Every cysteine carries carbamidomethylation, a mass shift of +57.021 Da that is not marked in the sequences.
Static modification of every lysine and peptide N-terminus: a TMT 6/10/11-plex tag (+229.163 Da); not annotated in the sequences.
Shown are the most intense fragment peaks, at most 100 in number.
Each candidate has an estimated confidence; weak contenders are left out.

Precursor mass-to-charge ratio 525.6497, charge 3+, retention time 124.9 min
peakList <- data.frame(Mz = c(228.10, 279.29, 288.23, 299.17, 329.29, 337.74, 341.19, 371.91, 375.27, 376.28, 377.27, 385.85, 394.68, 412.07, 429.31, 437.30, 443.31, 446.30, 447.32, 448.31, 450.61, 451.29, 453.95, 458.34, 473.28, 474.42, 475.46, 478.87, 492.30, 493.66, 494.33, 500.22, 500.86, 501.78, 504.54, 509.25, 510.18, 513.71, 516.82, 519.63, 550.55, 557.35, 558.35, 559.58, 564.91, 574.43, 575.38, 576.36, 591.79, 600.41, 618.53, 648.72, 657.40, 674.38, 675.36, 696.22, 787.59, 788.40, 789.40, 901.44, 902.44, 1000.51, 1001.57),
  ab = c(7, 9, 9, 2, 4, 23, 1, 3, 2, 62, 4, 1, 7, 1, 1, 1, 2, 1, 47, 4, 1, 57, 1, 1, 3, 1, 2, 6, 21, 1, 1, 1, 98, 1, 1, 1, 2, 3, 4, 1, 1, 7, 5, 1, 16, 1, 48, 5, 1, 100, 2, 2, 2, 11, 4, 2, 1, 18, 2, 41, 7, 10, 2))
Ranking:
1. CGLDLIVQAK (prob. 99%)
Modified residues: only the fixed ones; Elemental formula: C64[13C]8H125N15[15N]2O19S; Theoretical neutral mass: 1573.9267 Da; Precursor mass error: +0.3 ppm; Bond coverage: 6 of 9; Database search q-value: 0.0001
Peak annotations: 376.28 is y1 +K | 447.32 is y2 +A | 575.38 is y3 +Q | 288.23 is y3++ | 674.38 is y4 +V | 337.74 is y4++ | 675.36 is b4 | 788.40 is b5 +L | 901.44 is b6 +I | 1000.51 is b7 +V | 500.86 is b7++ | 600.41 is b9++ +QA | 557.35 is y3-H2O | 279.29 is y3-H2O++ | 451.29 is b6++ or y6++ | 564.91 is y8++ or b8++ | 377.27 is y1 13C | 448.31 is y2 13C | 576.36 is y3 13C | 789.40 is b5 13C | 902.44 is b6 13C | 1001.57 is b7 13C

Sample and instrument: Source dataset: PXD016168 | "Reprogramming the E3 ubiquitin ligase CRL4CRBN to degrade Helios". The origin of the sample is Homo sapiens. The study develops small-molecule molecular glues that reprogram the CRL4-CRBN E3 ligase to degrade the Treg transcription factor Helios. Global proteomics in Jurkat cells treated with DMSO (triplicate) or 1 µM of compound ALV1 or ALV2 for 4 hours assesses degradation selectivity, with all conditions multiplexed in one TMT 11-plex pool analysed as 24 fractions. Experimental condition: run type: fraction series; strain: Jurkat; material: cells; health: T-cell acute lymphoblastic leukemia cell line; time: 4 hours; tmt channels: vehicle (DMSO) x3, ALV1 1 µM, ALV2 1 µM; fraction: 6. Proteolysis was carried out with trypsin. Tandem mass spectra were obtained on Orbitrap Fusion Lumos by means of CID fragmentation. Low-resolution MS/MS; allow 0.5 m/z on fragment masses.